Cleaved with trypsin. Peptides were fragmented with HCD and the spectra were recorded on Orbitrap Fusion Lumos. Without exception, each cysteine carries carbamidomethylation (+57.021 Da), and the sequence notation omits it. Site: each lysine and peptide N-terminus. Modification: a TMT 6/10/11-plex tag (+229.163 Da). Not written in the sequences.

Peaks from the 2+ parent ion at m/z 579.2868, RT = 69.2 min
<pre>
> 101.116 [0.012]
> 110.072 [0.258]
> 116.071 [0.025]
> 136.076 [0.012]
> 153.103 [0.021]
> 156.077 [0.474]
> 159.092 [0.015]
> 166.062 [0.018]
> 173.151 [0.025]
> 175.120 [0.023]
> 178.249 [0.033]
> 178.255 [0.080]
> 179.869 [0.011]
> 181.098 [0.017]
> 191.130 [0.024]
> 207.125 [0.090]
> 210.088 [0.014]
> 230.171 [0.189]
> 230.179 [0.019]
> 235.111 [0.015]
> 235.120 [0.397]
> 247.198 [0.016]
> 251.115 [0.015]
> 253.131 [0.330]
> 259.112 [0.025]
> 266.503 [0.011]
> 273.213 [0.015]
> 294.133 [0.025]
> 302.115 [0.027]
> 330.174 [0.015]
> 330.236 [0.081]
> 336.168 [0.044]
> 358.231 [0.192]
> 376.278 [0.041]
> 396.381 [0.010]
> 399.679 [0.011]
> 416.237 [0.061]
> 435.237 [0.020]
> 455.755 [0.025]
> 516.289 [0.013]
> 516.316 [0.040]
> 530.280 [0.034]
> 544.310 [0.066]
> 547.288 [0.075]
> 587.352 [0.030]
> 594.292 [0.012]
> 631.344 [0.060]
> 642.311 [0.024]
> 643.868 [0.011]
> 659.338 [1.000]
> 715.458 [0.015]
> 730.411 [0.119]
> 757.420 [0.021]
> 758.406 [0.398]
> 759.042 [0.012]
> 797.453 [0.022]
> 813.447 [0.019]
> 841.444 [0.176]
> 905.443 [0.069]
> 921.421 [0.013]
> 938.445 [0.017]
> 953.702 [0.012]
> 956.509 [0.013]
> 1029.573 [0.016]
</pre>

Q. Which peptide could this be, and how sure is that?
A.
  QWDVM(+15.99)PH (99%)

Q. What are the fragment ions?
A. imm H = 110.07; y1 = 156.08; imm W = 159.09; cleaved tag = 230.17; y2-H2O = 235.12; y2 = 253.13; int. WD = 302.12; a1 = 330.24; y3-CH4SO = 336.17; b1 = 358.23; y4-CH4SO = 435.24; a2 = 516.32; b2 = 544.31; precursor-CH4SO++ = 547.29; a3 = 631.34; b3-NH3 = 642.31; b3 = 659.34; a4 = 730.41; b4 = 758.41; b5-CH4SO = 841.44; b5 = 905.44

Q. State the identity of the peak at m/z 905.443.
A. What appears at m/z 905.443 is b5, namely the first 5 residues (QWDVM), charge 1+.